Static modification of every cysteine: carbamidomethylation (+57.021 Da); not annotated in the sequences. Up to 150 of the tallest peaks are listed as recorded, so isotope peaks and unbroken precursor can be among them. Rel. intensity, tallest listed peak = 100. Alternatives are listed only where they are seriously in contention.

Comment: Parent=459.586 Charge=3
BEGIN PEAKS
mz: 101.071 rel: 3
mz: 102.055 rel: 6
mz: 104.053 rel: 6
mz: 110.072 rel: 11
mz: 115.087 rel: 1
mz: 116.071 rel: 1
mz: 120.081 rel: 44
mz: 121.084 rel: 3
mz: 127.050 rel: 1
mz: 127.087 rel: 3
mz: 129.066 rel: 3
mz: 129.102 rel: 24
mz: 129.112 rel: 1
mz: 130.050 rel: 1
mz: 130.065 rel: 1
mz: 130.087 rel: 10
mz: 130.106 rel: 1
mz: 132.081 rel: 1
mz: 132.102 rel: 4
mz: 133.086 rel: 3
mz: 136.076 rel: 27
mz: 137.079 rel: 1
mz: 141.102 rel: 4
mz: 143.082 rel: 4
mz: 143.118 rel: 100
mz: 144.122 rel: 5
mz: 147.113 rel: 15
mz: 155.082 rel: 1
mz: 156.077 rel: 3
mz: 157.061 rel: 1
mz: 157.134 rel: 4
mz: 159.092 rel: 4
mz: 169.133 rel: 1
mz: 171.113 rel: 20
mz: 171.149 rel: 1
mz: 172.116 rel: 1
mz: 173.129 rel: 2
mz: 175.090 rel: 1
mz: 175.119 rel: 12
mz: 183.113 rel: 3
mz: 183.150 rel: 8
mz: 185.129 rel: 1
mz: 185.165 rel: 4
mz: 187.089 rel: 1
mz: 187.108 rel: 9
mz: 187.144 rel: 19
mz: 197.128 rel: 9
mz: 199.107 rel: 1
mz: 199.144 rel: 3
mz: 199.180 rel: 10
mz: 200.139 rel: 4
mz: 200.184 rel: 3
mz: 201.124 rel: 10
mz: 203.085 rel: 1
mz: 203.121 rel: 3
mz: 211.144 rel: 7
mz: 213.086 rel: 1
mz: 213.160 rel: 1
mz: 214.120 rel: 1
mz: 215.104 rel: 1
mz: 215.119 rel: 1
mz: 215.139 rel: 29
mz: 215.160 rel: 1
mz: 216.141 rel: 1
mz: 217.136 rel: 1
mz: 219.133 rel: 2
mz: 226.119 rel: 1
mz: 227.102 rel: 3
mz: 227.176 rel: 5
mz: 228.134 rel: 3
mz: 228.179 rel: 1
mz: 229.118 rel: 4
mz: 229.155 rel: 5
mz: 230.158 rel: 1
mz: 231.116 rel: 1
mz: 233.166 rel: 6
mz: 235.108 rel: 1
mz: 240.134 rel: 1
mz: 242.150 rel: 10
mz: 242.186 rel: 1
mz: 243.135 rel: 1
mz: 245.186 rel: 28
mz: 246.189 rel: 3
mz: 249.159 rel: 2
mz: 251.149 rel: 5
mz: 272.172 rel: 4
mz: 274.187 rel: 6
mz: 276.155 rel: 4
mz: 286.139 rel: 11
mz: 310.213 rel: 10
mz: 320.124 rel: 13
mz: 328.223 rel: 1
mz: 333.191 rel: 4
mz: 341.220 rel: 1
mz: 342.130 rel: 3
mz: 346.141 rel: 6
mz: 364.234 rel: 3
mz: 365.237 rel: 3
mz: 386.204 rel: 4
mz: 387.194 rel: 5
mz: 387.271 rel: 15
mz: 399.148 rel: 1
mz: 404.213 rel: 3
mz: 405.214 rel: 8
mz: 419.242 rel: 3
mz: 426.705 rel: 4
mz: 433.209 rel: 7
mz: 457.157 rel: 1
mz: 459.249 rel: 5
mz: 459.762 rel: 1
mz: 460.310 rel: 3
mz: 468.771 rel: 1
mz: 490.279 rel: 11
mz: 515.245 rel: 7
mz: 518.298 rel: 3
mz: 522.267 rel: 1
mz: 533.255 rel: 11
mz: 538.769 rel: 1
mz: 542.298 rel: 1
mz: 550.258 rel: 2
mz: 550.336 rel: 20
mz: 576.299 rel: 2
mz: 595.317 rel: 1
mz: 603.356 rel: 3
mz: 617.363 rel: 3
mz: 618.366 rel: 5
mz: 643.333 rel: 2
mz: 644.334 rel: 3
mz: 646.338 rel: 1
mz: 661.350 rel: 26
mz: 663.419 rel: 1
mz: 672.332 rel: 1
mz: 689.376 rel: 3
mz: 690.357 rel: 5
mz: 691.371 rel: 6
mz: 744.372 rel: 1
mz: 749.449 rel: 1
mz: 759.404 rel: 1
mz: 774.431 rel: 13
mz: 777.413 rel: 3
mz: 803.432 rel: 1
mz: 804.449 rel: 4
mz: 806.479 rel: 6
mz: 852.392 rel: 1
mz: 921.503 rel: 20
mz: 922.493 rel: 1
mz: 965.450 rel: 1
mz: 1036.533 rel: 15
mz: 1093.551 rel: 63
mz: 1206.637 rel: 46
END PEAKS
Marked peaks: y1 +K at 147.11, y2 +E at 276.16, y3 +Q at 404.21, y4 +E at 533.26, y5 +K at 661.35, y6 +I at 774.43, y7 +F at 921.50, y8 +D at 1036.53, y9 +G at 1093.55, y10 +I at 1206.64, b2 +GI at 171.11, b4 +IG at 341.22, y1-H2O at 129.10, y1-NH3 at 130.09, y3-H2O at 386.20, y4-H2O at 515.25, y5-H2O at 643.33, y9-NH3++ at 538.77, b10-H2O++ at 542.30, a2 at 143.12, internal II-CO at 199.18, internal II at 227.18, internal IK at 242.19, internal IGD at 286.14, internal GDF at 320.12, internal IGDF at 433.21, internal FIKE at 518.30, imm Q at 101.07, imm E at 102.06, imm F at 120.08, imm F isotope at 121.08, a2 isotope at 144.12, b2 isotope at 172.12, internal II-CO isotope at 200.18, internal II isotope at 228.18
Proposed sequence: GIIGDFIKEQEK (99%)
Formula: C62H101N15O20 | Theoretical neutral mass: 1375.7347 Da | Bond coverage: 10 of 11 | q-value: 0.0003 | Taxon: Nematostella vectensis

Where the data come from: The sample was obtained from Nematostella vectensis. Proteolytic enzyme: trypsin. Measurements were performed with Q Exactive as the instrument. Processing: isotope clusters collapsed and converted to charge 1; other peaks left as measured.